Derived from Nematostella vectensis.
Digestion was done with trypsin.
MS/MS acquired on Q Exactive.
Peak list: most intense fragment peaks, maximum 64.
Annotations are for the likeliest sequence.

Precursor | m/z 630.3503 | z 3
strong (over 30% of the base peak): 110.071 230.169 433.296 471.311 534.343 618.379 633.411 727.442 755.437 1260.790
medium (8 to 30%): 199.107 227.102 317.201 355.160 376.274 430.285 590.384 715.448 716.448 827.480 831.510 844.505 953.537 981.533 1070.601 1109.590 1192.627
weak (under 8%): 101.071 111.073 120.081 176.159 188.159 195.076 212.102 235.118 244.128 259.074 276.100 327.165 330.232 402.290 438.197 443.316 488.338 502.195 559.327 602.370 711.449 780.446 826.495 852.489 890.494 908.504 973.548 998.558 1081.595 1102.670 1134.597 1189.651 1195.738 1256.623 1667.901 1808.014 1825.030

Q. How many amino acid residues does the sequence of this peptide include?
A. A total of 12 residues.

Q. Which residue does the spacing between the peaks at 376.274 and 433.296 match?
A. Here the gap is 57.022, a match for glycine (G) with its residue mass of 57.021.

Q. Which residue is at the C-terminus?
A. Lysine, i.e. K.

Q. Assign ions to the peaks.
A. Imm-Q = 101.071, Imm-H = 110.071, Imm-H M+1 = 111.073, Imm-F = 120.081, int(PE-28) = 199.107, int(PE) = 227.102, cleaved tag = 230.169, int(HP) = 235.118, int(QM[Oxidation]) = 276.100, a_1 = 330.232, int(PEQ) = 355.160, y_1 = 376.274, y_2 = 433.296, a_2 = 443.316, b_2 = 471.311, int(PEQM[Oxidation]) = 502.195, y_3 = 534.343, a_3 = 590.384, b_3 = 618.379, y_4 = 633.411, y_5-64 = 716.448, a_4 = 727.442, b_4 = 755.437, y_5 = 780.446, y_6-64 = 844.505, b_5 = 852.489, y_6-18 = 890.494, y_6 = 908.504, a_6 = 953.537, y_7-64 = 973.548, b_6 = 981.533, y_8-64 = 1070.601, a_7 = 1081.595, b_7 = 1109.590, y_8 = 1134.597, b_8-64 = 1192.627, b_8 = 1256.623

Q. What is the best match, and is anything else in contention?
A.
* [TMT6plex]-QLFHPEQM[Oxidation]VTGK[TMT6plex], probability 0.99

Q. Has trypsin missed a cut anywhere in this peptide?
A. Zero missed sites.

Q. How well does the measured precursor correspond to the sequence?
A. A theoretical m/z of 630.3500 puts the error at +0.4 ppm.

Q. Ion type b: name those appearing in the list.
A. b2, b3, b4, b5, b6, b7 and b8.